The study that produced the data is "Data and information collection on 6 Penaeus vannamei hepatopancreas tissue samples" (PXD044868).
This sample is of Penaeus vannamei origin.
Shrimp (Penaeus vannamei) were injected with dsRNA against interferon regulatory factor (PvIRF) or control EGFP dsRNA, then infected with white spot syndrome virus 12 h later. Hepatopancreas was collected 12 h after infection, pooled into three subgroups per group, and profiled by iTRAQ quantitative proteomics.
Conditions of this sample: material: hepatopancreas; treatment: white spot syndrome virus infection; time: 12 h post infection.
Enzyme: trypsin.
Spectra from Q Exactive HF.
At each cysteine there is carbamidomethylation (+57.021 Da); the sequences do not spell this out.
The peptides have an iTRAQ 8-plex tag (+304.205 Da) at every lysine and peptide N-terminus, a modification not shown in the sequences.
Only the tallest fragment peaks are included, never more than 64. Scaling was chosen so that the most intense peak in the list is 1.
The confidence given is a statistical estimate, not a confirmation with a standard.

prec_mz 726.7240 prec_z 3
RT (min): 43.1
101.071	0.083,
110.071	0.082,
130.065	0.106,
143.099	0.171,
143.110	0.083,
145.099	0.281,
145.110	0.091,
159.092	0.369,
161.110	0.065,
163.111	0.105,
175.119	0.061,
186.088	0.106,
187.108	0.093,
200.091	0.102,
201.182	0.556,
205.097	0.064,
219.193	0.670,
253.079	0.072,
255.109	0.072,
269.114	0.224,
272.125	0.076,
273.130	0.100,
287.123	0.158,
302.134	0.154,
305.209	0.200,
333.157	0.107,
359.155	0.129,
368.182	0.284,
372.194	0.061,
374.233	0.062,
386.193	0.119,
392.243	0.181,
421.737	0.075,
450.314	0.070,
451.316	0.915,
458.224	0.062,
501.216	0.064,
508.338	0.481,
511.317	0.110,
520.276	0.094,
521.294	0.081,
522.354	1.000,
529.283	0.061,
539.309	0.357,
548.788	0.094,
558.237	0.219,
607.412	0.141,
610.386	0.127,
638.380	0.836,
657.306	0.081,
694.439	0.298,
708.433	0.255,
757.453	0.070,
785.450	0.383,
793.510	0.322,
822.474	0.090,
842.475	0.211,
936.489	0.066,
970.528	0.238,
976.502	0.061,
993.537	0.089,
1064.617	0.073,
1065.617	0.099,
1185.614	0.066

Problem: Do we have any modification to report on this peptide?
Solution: No modifications to list.

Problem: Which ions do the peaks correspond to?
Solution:
ion	m/z
immonium Q	101.071
immonium W	159.092
internal GQ	186.088
internal FG	205.097
cleaved tag	305.209
internal FGQ	333.157
b1	392.243
y1	451.316
a2	511.317
b2-H2O	521.294
y2	522.354
b2	539.309
a3	610.386
b3	638.380
y3	708.433
a4	757.453
b4	785.450
y4	822.474
b5	842.475
b6	970.528
y6-NH3	976.502
y6	993.537
b9	1185.614

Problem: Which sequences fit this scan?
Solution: SFVFGQSGAGNNWAK
Match confidence: near certain

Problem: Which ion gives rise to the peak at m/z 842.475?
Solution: The peak at m/z 842.475 comes from b5, that is, the first 5 residues (SFVFG), charge 1+.

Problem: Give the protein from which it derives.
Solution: Tubulin beta chain (C7M84_018077, A0A423SID4), residues 94 to 108; it is shared, with other genes numbering 1.

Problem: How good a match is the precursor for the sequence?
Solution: Taking 726.7232 as the calculated m/z, the error equals +1.0 ppm.